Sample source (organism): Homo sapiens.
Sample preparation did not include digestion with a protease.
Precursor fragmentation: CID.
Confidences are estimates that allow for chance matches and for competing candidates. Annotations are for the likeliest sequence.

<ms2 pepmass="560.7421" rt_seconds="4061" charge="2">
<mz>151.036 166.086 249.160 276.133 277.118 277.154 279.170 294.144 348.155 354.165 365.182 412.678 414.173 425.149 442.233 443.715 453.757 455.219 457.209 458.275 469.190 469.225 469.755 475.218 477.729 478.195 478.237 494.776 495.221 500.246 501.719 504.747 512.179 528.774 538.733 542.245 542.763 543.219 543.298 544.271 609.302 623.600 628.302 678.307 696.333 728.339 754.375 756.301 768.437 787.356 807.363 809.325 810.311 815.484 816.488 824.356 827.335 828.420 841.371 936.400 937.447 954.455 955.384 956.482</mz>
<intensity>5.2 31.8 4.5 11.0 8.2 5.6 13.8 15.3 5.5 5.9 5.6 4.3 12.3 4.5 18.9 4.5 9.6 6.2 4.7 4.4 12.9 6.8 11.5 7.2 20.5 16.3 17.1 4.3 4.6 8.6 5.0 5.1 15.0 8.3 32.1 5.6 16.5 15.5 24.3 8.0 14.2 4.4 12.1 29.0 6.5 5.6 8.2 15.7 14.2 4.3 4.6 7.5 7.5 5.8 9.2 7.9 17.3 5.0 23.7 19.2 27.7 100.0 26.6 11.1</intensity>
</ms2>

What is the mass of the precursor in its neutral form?
1119.470 Da, i.e. (m/z − 1.00728) × 2.

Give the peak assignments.
| m/z | ion |
|---|---|
| 166.086 | y1+ |
| 294.144 | y2+ |
| 365.182 | y3+ |
| 609.302 | y5+ |
| 696.333 | y6+ |
| 425.149 | b3+ |
| 512.179 | b4+ |
| 756.301 | b6+ |
| 827.335 | b7+ |
| 276.133 | y2-H2O+ |
| 277.118 | y2-NH3+ |
| 348.155 | y3-NH3+ |
| 495.221 | y4-NH3+ |
| 809.325 | b7-H2O+ |
| 810.311 | b7-NH3+ |

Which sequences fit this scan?
NYM(ox)SPFAQF
How sure: 0.99

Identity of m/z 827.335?
m/z 827.335 corresponds to b7+, i.e. the first 7 residues (NYMSPFA), charge 1+.

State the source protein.
Protein phosphatase PTC7 homolog (PPTC7, Q8NI37), residues 268 to 276.

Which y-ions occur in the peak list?
y1, y2, y3, y5 and y6.